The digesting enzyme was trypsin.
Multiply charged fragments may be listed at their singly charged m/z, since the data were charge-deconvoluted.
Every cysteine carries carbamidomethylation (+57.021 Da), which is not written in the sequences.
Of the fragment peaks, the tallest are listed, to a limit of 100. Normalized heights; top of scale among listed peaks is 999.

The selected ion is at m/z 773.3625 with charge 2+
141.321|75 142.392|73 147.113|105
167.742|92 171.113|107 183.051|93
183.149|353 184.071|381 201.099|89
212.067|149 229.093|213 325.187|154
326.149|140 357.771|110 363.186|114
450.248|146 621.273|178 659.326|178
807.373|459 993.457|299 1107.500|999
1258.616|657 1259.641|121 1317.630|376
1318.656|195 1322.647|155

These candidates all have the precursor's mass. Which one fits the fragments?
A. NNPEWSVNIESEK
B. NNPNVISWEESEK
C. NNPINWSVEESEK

C, sequence NNPINWSVEESEK. b and y ions that find a matching peak: 6 for A, 7 for B and 10 for C.

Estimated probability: 99%
Explained peaks:
147.113 y1
201.099 a2
212.067 b2-NH3
229.093 b2
325.187 internal NPI
326.149 b3
363.186 y3
621.273 y5
659.326 y11²⁺
807.373 y7
993.457 y8
1107.500 y9
1317.630 y11